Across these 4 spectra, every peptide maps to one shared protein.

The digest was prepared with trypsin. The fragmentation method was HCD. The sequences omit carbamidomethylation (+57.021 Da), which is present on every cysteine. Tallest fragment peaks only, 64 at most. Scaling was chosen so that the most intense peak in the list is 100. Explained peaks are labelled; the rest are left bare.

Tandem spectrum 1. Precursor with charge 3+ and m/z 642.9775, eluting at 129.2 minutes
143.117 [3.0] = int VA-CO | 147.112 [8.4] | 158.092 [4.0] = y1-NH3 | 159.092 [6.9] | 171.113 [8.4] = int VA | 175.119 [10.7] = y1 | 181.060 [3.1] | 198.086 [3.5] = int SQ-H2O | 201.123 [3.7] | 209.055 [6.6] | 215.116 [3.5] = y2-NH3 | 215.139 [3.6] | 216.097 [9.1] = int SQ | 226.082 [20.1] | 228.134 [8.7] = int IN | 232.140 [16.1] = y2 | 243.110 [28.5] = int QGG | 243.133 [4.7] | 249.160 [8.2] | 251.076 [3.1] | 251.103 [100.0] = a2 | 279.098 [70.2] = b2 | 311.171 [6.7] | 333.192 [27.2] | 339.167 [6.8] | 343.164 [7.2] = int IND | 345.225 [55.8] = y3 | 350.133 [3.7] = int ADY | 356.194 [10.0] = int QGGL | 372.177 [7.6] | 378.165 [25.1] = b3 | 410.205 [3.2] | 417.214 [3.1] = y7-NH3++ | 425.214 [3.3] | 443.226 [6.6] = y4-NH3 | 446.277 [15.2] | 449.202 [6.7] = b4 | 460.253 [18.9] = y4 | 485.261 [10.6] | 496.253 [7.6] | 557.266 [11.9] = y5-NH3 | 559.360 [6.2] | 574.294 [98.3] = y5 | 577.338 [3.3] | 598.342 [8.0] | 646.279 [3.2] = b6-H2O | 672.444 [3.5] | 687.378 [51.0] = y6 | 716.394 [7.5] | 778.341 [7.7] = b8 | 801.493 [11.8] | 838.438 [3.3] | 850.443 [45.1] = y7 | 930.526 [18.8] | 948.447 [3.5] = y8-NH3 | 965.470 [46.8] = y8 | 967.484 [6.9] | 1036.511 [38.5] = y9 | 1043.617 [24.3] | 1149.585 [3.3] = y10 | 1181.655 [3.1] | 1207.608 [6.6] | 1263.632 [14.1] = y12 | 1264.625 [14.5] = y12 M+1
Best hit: DYVASQGGLADYINDIGR
Confidence: 99%

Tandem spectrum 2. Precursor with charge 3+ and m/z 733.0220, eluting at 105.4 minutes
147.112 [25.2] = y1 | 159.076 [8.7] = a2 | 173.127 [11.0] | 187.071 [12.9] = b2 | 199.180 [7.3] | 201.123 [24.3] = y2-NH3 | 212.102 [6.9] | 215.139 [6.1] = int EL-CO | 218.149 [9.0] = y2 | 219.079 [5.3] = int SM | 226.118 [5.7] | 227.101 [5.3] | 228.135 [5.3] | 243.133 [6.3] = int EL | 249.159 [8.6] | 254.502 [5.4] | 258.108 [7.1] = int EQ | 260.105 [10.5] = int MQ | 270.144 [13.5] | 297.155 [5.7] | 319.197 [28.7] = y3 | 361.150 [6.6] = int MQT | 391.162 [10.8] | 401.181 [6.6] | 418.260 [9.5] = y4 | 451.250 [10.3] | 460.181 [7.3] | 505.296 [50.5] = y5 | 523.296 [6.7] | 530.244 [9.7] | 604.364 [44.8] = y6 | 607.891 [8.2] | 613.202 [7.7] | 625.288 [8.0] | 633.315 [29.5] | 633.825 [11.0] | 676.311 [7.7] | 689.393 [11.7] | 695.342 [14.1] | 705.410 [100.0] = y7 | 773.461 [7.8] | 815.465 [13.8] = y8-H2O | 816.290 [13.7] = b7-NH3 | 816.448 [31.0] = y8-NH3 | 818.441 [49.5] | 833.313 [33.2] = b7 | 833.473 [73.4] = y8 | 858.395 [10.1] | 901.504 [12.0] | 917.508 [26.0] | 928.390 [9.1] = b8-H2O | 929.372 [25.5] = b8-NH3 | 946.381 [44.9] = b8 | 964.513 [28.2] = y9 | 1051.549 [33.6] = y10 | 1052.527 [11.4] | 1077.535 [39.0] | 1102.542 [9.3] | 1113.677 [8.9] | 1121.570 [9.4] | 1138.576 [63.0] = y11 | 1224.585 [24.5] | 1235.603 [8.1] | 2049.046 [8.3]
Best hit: GEQNM(ox)QELISSMQTVSVTAK
Confidence: 99%

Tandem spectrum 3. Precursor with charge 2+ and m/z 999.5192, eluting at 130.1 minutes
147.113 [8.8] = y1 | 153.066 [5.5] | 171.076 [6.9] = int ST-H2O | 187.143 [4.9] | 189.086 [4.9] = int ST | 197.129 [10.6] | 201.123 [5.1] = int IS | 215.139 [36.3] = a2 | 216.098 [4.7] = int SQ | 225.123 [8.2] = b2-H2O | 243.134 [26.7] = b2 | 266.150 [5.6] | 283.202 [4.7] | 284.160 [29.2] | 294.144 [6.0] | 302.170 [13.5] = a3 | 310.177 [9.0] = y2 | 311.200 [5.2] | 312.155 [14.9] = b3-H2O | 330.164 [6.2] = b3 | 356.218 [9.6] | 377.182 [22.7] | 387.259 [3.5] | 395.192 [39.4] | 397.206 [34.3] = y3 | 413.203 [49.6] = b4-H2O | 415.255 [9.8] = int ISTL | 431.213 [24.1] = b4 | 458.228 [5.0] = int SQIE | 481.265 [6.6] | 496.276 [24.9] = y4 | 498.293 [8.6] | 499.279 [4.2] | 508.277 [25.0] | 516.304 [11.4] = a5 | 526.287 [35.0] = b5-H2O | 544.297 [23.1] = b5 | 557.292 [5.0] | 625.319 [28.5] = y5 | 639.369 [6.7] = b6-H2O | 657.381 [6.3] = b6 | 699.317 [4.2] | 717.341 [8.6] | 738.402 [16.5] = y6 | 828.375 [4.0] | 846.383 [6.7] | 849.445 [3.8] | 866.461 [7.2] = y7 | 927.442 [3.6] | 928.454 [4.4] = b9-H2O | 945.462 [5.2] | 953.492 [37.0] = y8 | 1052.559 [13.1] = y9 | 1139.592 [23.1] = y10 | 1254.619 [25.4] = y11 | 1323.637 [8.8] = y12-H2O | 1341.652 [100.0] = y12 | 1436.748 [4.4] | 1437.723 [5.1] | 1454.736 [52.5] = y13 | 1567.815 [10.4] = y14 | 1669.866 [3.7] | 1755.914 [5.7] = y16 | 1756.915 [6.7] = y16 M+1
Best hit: EISTLISDSVSQIEVSYK
Confidence: 99%

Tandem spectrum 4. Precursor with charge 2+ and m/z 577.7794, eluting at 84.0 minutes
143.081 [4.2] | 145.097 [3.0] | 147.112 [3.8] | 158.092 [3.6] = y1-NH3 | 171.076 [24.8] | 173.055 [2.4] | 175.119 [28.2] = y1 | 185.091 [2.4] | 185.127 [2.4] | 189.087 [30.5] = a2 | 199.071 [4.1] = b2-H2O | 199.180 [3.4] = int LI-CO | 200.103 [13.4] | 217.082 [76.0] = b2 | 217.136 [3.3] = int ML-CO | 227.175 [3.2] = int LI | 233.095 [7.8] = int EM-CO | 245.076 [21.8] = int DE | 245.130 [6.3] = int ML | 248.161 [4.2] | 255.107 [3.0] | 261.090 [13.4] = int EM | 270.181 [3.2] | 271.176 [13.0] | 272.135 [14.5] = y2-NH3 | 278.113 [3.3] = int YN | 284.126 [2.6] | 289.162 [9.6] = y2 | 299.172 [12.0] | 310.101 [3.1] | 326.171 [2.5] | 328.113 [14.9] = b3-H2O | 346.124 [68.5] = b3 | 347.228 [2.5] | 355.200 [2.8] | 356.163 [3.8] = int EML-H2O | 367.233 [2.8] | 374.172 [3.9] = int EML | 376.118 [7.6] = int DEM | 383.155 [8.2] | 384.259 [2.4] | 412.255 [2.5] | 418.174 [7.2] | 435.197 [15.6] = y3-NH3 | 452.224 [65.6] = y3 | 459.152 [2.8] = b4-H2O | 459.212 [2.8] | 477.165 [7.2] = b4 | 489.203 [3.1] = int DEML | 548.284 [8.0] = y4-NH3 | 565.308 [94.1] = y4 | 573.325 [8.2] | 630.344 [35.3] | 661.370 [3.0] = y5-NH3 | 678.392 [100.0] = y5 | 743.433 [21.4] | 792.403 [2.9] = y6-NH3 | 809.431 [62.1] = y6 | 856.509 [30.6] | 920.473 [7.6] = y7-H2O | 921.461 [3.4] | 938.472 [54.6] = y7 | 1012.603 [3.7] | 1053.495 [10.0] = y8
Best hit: TDEMLIYNR
Confidence: 99%
Probably co-isolated: AAGVLLGPEVTK [z=2] - b2 143.081, y1 147.112, b3 200.103, y2 248.161, b4 299.172, y3 347.228, b5 412.255, y5 573.325, y6 630.344, y7 743.433, y8 856.509, y10 1012.603

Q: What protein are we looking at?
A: Methyl-accepting chemotaxis protein (trg, Q6MJZ4, Bdellovibrio bacteriovorus).

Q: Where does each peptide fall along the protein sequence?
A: DYVASQGGLADYINDIGR (56-73), TDEMLIYNR (128-136), GEQNMQELISSMQTVSVTAK (326-345), EISTLISDSVSQIEVSYK (402-419).

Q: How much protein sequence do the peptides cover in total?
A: The protein has 512 residues and they cover 65 of them (13%).